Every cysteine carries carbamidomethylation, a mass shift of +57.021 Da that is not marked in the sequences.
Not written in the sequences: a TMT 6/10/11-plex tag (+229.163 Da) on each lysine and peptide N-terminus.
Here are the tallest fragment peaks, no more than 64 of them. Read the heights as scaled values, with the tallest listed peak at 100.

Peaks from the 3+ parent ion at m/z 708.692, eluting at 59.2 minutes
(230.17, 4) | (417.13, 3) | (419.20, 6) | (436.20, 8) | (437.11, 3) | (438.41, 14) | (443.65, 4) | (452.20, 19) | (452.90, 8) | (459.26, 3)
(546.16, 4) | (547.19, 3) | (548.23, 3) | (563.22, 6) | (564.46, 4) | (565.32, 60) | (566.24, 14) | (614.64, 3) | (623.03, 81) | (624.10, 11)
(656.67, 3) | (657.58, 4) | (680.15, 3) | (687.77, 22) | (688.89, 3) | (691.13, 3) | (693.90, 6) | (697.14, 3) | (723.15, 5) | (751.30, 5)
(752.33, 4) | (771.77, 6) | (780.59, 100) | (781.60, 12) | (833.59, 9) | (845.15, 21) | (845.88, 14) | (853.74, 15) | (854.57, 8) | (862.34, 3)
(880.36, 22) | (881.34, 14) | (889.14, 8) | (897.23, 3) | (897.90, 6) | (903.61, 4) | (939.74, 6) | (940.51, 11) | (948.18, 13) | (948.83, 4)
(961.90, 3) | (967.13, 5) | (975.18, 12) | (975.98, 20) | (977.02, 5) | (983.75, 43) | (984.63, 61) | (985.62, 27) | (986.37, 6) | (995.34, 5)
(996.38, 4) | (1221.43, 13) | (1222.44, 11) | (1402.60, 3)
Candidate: TQSKPEDEADEW[+3.9949]AR - fairly confident
PTMs: oxidation to kynurenine on W12; Theoretical neutral mass: 2123.0537 Da; Backbone bonds with an ion: 10 of 13; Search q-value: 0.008; Protein: LIM domain-binding protein 3 (Ldb3, Q9JKS4); Protein positions: 249-262; Neutral mass: 2123.054 Da; Order not shown by the fragments: T1-Q2, P5-E6, W12-A13
Matched peaks:
- y3-NH3, 419.20
- y3, 436.20
- y3 isotope, 437.11
- b4++, 452.20
- b2, 459.26
- b3, 546.16
- y4, 565.32
- y4 isotope, 566.24
- b7++, 623.03
- y5, 680.15
- b8++, 687.77
- b9++, 723.15
- y6, 751.30
- b10++, 780.59
- y12++, 833.59
- b11++, 845.15
- y7-H2O, 862.34
- y7, 880.36
- y7 isotope, 881.34
- b4, 903.61
- b13++, 975.98
- y8, 995.34
- y8 isotope, 996.38
- y10, 1221.43
- y10 isotope, 1222.44

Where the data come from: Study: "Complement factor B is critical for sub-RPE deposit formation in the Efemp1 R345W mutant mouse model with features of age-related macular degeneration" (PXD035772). The sample under study is from Mus musculus. Protease for the digest: trypsin. Precursors were fragmented using CID; instrument: Orbitrap Fusion Lumos. Expect fragment mass errors of up to 0.5 m/z.